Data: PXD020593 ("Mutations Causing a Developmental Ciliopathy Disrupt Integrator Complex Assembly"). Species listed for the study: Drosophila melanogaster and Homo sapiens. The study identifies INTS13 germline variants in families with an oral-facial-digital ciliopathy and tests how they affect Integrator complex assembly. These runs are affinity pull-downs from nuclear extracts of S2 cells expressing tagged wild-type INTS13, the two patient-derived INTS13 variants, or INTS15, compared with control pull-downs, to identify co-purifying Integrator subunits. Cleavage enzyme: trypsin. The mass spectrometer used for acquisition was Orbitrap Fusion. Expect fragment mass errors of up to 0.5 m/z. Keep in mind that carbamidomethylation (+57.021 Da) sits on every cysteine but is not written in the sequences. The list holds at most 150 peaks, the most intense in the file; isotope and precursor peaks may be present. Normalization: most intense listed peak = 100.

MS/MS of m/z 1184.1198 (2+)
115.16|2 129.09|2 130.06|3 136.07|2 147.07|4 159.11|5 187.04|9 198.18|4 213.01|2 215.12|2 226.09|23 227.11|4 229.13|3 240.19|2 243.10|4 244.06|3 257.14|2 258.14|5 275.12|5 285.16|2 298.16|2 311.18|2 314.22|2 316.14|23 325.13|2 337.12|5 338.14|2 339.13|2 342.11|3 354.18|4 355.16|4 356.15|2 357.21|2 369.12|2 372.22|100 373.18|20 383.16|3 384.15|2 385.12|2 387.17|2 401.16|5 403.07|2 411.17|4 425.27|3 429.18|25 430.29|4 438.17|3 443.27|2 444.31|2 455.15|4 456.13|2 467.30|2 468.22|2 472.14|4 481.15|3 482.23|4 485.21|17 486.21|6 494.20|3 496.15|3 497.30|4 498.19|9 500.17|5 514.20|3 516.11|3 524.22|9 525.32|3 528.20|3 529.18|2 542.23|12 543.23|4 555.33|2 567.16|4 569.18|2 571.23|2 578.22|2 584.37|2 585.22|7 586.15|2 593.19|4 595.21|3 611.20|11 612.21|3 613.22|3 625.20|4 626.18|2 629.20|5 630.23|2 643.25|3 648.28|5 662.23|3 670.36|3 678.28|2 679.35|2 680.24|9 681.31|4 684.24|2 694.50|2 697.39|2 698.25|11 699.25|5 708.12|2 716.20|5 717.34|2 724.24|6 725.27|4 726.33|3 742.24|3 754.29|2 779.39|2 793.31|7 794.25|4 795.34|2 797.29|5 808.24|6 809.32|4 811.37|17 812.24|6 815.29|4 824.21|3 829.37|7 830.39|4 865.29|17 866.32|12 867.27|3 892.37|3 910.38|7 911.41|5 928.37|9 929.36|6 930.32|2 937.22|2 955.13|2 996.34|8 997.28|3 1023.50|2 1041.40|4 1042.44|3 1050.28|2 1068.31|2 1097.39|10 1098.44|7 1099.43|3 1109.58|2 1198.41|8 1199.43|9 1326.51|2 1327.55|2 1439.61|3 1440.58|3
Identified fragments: 147.07 [y1 +K]; 275.12 [y2 +Q]; 372.22 [y3 +P]; 485.21 [y4 +L]; 648.28 [y5 +Y]; 808.24 [y6 +C]; 865.29 [y7 +G]; 996.34 [y8 +M]; 1097.39 [y9 +T]; 1198.41 [y10 +T]; 1326.51 [y11 +Q]; 1439.61 [y12 +L]; 187.04 [b2 +SV]; 316.14 [b3 +E]; 429.18 [b4 +I]; 542.23 [b5 +L]; 629.20 [b6 +S]; 716.20 [b7 +S]; 829.37 [b8 +L]; 928.37 [b9 +V]; 468.22 [y4-NH3]; 411.17 [b4-H2O]; 524.22 [b5-H2O]; 611.20 [b6-H2O]; 698.25 [b7-H2O]; 811.37 [b8-H2O]; 910.38 [b9-H2O]; 1023.50 [b10-H2O]; 159.11 [a2]; 401.16 [a4]; 514.20 [a5]; 136.07 [imm. Y]; 373.18 [y3 13C]; 430.29 [b4 13C]; 486.21 [y4 13C]; 525.32 [b5-H2O 13C]; 543.23 [b5 13C]; 612.21 [b6-H2O 13C]; 699.25 [b7-H2O 13C]; 717.34 [b7 13C]; 809.32 [y6 13C]; 812.24 [b8-H2O 13C]; 830.39 [b8 13C]; 866.32 [y7 13C]; 911.41 [b9-H2O 13C]; 929.36 [b9 13C]; 997.28 [y8 13C]; 1098.44 [y9 13C]; 1327.55 [y11 13C]
Best hit: SVEILSSLVLQTTMGCYLPQK (very high)
Modifications: only the fixed ones | Formula: C104H175N25O33S2 | Calculated mass: 2366.2226 Da | Matched intensity: 58% | From protein: Integrator complex subunit 7 (defl, Q9VT41) | Position in protein: 520-540 | Species: Drosophila melanogaster